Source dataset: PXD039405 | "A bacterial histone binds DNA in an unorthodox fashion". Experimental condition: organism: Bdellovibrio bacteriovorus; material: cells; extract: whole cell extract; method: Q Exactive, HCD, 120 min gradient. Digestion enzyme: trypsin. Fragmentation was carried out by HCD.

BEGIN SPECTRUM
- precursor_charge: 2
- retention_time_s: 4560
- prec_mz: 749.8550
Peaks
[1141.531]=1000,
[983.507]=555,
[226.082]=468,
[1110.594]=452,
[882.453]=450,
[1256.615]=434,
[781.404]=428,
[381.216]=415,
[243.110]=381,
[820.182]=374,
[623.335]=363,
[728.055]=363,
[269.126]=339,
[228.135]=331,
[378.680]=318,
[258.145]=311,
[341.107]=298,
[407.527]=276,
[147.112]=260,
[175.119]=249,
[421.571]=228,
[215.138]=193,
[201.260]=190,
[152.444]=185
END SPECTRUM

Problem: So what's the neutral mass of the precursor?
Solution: 1497.695 Da = 2 × (m/z − 1.00728).

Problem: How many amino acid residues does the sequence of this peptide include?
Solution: Its length is 14 residues.

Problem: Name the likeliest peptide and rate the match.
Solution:
- NQDSATTSALEFSK: secure

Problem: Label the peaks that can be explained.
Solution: y1 147.11; b2-NH3 226.08; b2 243.11; b3-NH3 341.11; y3 381.22; y5 623.34; y7 781.40; y8 882.45; y9 983.51; y12 1256.62

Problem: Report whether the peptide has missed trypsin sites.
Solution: None were missed.

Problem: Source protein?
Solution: Outer membrane protein (Bd0883, Q6MPH1, Bdellovibrio bacteriovorus), residues 19 to 32.

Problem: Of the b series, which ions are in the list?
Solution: b2.